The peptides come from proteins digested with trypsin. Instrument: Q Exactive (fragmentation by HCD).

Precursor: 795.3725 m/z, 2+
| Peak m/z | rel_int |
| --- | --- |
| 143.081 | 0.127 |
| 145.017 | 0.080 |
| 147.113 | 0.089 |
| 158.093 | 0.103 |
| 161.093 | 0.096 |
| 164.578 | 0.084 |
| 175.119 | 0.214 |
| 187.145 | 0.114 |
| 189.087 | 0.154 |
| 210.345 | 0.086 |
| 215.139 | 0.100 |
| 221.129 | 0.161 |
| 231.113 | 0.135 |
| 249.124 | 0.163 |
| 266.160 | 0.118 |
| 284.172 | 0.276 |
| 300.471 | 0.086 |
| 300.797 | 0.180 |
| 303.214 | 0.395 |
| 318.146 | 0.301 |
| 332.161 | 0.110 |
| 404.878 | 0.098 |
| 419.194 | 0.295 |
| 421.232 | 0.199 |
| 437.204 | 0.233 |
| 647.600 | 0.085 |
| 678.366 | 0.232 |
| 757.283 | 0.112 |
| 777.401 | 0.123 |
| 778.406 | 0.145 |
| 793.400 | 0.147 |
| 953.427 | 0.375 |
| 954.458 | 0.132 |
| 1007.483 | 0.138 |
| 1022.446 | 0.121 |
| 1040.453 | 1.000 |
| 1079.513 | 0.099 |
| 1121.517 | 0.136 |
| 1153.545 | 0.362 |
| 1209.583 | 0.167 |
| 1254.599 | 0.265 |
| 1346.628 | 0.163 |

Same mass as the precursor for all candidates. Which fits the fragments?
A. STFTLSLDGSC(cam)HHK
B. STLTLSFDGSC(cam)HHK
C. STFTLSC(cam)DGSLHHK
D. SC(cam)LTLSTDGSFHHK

Option C.

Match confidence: high
Annotation: y1 147.113, y2 284.172, y3 421.232, y6 678.366, y7 793.400, y8 953.427, y9 1040.453, y10 1153.545, y11 1254.599, b2 189.087, b4 437.204, y2-H2O 266.160, y9-H2O 1022.446, b3-H2O 318.146, b4-H2O 419.194, a2 161.093, internal TL-CO 187.145, internal TL 215.139, internal TF-CO 221.129, internal TF-H2O 231.113, internal TF 249.124